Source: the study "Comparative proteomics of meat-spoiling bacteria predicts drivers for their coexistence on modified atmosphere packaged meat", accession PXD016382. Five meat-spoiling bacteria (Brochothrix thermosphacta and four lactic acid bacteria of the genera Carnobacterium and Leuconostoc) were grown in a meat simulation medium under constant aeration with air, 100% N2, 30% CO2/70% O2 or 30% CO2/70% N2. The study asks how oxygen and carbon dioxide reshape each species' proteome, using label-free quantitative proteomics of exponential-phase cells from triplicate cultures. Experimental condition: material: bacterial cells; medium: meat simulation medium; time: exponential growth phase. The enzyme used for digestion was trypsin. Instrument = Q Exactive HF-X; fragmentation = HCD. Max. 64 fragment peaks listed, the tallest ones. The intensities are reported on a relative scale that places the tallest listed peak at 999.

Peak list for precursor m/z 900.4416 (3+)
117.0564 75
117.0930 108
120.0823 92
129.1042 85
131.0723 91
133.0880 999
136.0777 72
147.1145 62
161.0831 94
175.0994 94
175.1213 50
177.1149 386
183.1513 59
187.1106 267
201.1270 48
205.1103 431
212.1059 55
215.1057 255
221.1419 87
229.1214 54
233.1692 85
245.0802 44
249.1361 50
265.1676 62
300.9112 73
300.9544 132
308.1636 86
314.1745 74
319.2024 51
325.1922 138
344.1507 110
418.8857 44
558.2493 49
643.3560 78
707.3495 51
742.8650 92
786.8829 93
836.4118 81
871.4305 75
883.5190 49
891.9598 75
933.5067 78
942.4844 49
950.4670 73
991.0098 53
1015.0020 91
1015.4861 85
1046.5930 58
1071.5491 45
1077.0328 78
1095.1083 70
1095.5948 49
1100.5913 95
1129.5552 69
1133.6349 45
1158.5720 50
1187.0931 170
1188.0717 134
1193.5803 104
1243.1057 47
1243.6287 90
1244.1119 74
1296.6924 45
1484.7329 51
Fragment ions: y(1) +R (175.1213), y(5) (643.3560), y(9) (1100.5913), y(13)^2 (786.8829), y(14)^2 +V (836.4118), y(16)^2 +EV (950.4670), y(17)^2 +E (1015.0020), y(18)^2 +I (1071.5491), y(20)^2 +ED (1193.5803), y(21)^2 +V (1243.1057), b(2) +DV (215.1057), b(3) +V (314.1745), b(5) +ED (558.2493), b(13) (1484.7329), a(2) (187.1106), internal VED (344.1507)
Proposed peptide: DVVEDIEEVVGNWN(+0.98)QSIEPDKQR, probability 50% or DVVEDIEEVVGN(+0.98)WNQSIEPDKQR, probability 40%
These differ only in where the modification sits.
Measured neutral mass: 2698.303 Da